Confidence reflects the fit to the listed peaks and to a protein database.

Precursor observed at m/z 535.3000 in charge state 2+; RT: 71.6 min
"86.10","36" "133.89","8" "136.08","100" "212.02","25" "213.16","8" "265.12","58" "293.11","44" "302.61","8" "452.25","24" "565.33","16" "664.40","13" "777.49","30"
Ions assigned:
  86.10 immonium L/I
  136.08 immonium Y
  213.16 int. LV
  265.12 a2
  293.11 b2
  452.25 y4
  565.33 y5
  664.40 y6
  777.49 y7
Interpretation: YELVIYAAK
How sure: 99%
Runners-up: nothing close
Molecular formula: C52H80N10O14
Intensity explained: 89%
Protein: DNA-directed RNA polymerase subunit omega (rpoZ, A0A4Y4BA48)
Order taken from the database: Y1-E2, Y6-K9

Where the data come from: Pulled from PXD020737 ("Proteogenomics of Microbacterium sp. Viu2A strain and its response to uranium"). The origin of the sample is Microbacterium sp. Proteins separated briefly by SDS-PAGE, excised as polyacrylamide bands, trypsin-digested; peptides analysed by nanoLC-MS/MS on a Q Exactive HF with a 180-min gradient. Sample details: strain: Viu2A. Digestion of the proteins employed trypsin. Spectrometer: Q Exactive HF.